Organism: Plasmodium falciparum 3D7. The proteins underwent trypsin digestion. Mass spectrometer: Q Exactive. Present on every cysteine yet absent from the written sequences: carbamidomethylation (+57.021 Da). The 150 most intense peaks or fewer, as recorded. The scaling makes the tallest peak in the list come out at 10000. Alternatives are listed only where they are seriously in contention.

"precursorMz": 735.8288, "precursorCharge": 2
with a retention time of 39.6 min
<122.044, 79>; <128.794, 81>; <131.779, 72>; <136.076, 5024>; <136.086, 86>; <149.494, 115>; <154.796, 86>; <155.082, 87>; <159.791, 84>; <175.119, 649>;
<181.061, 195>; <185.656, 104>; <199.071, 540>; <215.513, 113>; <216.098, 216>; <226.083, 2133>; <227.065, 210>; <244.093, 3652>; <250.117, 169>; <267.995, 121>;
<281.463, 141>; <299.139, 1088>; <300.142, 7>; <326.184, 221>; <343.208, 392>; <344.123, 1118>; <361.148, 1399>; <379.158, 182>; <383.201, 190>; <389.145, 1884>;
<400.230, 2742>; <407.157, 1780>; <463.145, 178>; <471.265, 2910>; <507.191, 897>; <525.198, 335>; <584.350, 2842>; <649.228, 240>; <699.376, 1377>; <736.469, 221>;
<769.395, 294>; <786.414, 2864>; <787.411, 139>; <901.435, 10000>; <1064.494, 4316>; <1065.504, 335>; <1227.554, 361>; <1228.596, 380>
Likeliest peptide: ENYYN[Deamidated]SDIAGPAR (confidence 0.99)
Protein match: Rhoptry-associated protein 2 (PF3D7_0501600, Q8I484) | Location: 229-241 | Species: Plasmodium falciparum | Order not shown by the fragments: E1-N2, P11-A12
Marked peaks: 901.435 = y9; 136.076 = immonium Y; 1064.494 = y10; 244.093 = b2; 471.265 = y5; 786.414 = y8; 584.350 = y6; 400.230 = y4; 226.083 = b2-H2O; 389.145 = b3-H2O; 407.157 = b3; 699.376 = y7; 175.119 = y1; 343.208 = y3; 1227.554 = y11; 1065.504 = y10 iso1; 769.395 = y8-NH3; 326.184 = y3-NH3; 216.098 = a2; 227.065 = b2-NH3; 383.201 = y4-NH3; 379.158 = a3; 787.411 = y8 iso1; 155.082 = internal GP